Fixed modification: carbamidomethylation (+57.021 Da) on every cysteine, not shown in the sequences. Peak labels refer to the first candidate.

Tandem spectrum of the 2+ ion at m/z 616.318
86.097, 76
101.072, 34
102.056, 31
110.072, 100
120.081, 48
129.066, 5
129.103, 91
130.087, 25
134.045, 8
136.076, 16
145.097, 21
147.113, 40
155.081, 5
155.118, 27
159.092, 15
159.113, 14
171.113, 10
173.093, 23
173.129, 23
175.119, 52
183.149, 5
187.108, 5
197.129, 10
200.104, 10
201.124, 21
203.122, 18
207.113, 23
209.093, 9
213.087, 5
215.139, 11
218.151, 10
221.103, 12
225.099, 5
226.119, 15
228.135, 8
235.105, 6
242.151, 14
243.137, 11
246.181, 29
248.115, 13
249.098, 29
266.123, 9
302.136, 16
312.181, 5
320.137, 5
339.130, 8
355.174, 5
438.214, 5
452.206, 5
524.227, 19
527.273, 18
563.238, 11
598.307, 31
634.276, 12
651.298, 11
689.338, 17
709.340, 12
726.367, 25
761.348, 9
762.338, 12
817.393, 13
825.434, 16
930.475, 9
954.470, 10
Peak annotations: 175.119 (y1), 689.338 (y5), 817.393 (y6), 930.475 (y7), 173.093 (b2), 302.136 (b3), 155.081 (b2-H2O), 145.097 (a2), 86.097 (imm(L/I)), 101.072 (imm(Q)), 102.056 (imm(E)), 159.092 (imm(W))
Top candidate: TAELQAQWER
Assignment confidence: high, 99%
Theoretical neutral mass: 1230.5993 Da; Share of listed intensity explained: 26%; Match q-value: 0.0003; From protein: Spectrin beta chain (SPTBN2, A0ABI8ASC8); Organism: Felis catus; Measured neutral mass: 1230.621 Da; Order taken from the database: T1-A2, A6-E9
Looks chimeric with: QHWQAQLEVQASQHR, charge 3, m/z 615.98; its peaks: 312.181 (y2), 452.206 (b3), 527.273 (y4), 598.307 (y5), 651.298 (b5), 726.367 (y6), 825.434 (y7)

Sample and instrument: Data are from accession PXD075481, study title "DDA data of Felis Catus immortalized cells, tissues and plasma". organism=Felis catus. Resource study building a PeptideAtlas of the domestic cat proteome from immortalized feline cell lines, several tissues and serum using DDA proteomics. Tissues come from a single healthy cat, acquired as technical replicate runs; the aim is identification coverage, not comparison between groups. Conditions of this sample: material: brain tissue; health: healthy. Digestion of the proteins employed trypsin. Acquired on Q Exactive HF with HCD.